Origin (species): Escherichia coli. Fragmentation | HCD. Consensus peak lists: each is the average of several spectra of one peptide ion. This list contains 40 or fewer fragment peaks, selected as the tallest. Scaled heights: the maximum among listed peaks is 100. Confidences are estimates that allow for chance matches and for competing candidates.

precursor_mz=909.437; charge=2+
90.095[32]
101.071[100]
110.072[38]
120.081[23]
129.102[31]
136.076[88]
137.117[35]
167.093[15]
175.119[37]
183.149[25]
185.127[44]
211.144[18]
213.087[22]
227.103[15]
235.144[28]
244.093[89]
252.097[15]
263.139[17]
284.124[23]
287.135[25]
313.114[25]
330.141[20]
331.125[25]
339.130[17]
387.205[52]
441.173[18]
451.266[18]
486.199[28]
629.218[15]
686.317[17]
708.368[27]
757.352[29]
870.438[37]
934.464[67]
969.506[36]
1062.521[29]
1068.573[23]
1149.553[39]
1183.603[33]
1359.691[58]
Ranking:
1. AD(cam)SQPLSGAPEGAEYLR	70%
2. (cam)-ADSQPLSGAPEGAEYLR	30%
The peaks do not settle the modification site.
Explained peaks for the first candidate:
175.119 y1
451.266 y3
708.368 y6
934.464 y8
1062.521 y10
1149.553 y11
1359.691 y13
244.093 b2
331.125 b3
313.114 b3-H2O
441.173 b4-H2O
284.124 internal PEG
101.071 imm(Q)
136.076 imm(Y)